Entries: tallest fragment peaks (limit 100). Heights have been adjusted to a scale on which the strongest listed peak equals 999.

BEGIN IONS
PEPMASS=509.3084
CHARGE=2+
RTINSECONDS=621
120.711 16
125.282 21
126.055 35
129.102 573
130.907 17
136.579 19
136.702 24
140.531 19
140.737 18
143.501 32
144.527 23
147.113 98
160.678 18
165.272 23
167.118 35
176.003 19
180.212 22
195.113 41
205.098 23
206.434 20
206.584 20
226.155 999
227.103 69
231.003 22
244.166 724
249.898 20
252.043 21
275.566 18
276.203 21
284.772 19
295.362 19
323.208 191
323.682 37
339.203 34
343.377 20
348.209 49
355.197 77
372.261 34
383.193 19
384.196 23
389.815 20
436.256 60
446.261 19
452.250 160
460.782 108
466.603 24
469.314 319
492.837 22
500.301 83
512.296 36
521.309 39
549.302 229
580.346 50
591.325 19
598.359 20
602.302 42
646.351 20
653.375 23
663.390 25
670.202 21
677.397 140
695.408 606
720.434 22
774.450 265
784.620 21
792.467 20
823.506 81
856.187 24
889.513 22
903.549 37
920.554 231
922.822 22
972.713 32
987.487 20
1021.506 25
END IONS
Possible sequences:
1. PPKPEPKPK - 0.99
Modifications: none
Calculated mass: 1016.6019 Da
Precursor error: +0.4 ppm
Matched intensity: 83%
Bond coverage: 8 of 8
Protein: Non-histone chromosomal protein HMG-17 (HMGN2, P05204)
Residues: 34-42
Neutral mass: 1016.602 Da
Residues whose order the peaks leave open: none
Identified fragments:
- 129.10: y1-18
- 147.11: y1
- 167.12: a2
- 195.11: b2
- 226.16: y2-18
- 227.10: internal PE
- 244.17: y2
- 323.21: b3
- 323.68: b6(2+)
- 339.20: y6-18(2+)
- 348.21: y6(2+)
- 355.20: internal KPE
- 372.26: y3
- 436.26: b8(2+)
- 452.25: internal PKPE
- 460.78: y8(2+)
- 469.31: y4
- 500.30: precursor-18(2+)
- 521.31: a5
- 549.30: b5
- 580.35: y5-18
- 598.36: y5
- 646.35: b6
- 677.40: y6-18
- 695.41: y6
- 774.45: b7
- 823.51: y7
- 920.55: y8

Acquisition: This one is from Homo sapiens. The sample: clinical group: histologically normal; time: fetal; material: ovary; extract: basic reversed-phase peptide fractionation; method: basic reversed-phase fractionation, LTQ Orbitrap Elite; fraction: 11. Note that fragmentation was by HCD.